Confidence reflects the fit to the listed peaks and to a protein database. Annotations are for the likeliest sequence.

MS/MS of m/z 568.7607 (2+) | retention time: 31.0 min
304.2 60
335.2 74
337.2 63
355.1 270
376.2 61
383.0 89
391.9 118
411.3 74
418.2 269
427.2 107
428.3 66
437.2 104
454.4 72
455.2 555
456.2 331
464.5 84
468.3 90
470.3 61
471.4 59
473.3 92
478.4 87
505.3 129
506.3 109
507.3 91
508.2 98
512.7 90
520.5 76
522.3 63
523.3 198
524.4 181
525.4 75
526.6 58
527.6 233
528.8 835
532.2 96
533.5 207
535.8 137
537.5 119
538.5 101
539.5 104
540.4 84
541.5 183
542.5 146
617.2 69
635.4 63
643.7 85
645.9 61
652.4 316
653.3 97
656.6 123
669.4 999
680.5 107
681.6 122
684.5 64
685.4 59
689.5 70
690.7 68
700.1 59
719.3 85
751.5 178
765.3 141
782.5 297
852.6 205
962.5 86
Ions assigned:
304.2 → y2
335.2 → y5++
337.2 → b2-H2O
355.1 → b2
391.9 → y6++
418.2 → y3
468.3 → b3
669.4 → y5
719.3 → b5
782.5 → y6
962.5 → b7
Call: [Formyl]-YYINHNER
ID confidence: strong, 85%
PTMs: formylation on the N-terminus
Formula: C50H69N15O16
Theoretical neutral mass: 1135.5047 Da
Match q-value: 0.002
Residues the ladder does not order: Y1-Y2, N4-H5

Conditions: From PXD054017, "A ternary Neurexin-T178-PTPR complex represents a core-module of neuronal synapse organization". The study covers Mus musculus and Rattus norvegicus. Conditions of this sample: material: brain membrane fraction; treatment: affinity purification with anti-RTN4R; method: Orbitrap Elite, CID top10. Peptides were generated by digestion with trypsin. Expect fragment mass errors of up to 0.5 m/z.